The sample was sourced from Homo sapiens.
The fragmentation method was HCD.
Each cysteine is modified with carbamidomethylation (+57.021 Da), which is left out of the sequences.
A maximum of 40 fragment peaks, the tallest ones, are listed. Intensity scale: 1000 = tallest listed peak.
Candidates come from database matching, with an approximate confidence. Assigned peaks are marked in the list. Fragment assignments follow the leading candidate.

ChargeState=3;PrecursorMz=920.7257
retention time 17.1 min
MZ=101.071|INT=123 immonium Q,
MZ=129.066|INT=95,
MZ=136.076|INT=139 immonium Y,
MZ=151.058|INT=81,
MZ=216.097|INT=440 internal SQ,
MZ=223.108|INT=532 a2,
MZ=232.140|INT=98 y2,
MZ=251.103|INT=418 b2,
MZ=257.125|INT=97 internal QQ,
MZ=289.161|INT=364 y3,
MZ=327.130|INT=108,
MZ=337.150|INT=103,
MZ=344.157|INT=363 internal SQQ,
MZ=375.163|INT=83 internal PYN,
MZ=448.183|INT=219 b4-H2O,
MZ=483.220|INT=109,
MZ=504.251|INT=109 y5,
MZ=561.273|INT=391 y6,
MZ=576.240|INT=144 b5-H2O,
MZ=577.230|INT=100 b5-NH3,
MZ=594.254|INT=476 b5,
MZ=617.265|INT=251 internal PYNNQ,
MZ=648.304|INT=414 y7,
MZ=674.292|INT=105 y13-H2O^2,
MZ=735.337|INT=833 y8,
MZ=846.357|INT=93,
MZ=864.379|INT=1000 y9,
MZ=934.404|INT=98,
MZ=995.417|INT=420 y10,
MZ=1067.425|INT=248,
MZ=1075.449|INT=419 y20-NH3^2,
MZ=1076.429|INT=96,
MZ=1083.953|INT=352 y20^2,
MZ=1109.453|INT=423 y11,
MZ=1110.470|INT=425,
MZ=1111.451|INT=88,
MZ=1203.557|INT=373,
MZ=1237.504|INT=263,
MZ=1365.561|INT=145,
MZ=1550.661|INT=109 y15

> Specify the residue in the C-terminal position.
R (arginine).

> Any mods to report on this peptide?
No, nothing to report.

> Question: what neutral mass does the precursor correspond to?
2759.155 Da, from (m/z − 1.00728) × 3.

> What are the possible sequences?
SYSQQPYNNQGQQQNMESSGSQGGR
Certainty: 99%
Also possible: none found

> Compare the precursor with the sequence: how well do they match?
Using the theoretical m/z of 920.7269, one obtains an error of -1.3 ppm.

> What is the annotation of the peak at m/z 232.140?
m/z 232.140, ion y2, the last 2 residues (GR), charge 1+.

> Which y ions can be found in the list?
y2, y3, y5, y6, y7, y8, y9, y10, y11, y15 and y20.